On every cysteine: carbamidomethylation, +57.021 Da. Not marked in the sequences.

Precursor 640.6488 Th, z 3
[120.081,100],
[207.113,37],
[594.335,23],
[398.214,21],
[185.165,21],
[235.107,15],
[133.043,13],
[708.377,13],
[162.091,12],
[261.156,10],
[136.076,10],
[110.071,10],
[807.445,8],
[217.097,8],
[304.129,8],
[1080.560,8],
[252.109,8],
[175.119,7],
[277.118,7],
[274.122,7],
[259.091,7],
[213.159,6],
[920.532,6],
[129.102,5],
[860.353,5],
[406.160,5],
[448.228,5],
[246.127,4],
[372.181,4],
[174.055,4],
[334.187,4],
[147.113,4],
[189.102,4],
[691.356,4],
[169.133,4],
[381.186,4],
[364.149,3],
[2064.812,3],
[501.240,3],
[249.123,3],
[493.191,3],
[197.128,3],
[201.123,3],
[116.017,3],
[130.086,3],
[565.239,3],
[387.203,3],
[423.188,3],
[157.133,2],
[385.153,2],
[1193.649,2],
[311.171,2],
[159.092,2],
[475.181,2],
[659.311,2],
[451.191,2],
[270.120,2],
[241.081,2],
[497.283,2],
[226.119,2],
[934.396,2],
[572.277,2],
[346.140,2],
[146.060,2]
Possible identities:
* FSSFEELCLVNPVHNK (prob. 99%)
Mods: only the fixed ones
Formula: C86H130N22O26S
Monoisotopic mass: 1918.9247 Da
Intensity explained: 82%
Cleavages seen: 11 of 15
Protein match: RWD domain-containing protein 2B (LOC118263241, A0A9R0EG77)
Position in protein: 245-260
Residues the ladder does not order: F1-S2, S3-E6
Fragment annotation:
y1+ 147.113
y2+ 261.156
y3+ 398.214
y4+ 497.283
y5+ 594.335
y6+ 708.377
y7+ 807.445
y8+ 920.532
y9+ 1080.560
y10+ 1193.649
b2+ 235.107
y1-H2O+ 129.102
y1-NH3+ 130.086
y3-NH3+ 381.186
y6-NH3+ 691.356
b2-H2O+ 217.097
b3-H2O+ 304.129
a2+ 207.113
int(PV-CO) 169.133
int(LV-CO) 185.165
int(PV) 197.128
int(LV) 213.159
int(EE-H2O) 241.081
int(LC-CO) 246.127
int(FE-CO) 249.123
int(HN) 252.109
int(EE) 259.091
int(LC) 274.122
int(FE) 277.118
int(VNP) 311.171
int(PVH) 334.187
int(SFE-H2O) 346.140
int(SFE) 364.149
int(LCL) 387.203
int(FEE) 406.160
int(NPVH) 448.228
int(SFEE) 493.191
immonium H 110.071
immonium F 120.081
immonium C(cam) 133.043

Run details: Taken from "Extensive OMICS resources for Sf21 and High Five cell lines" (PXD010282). The study covers Spodoptera frugiperda and Trichoplusia ni. The protein sample was treated with trypsin for digestion. Fragments with a clear isotope pattern were recalculated as singly charged ions.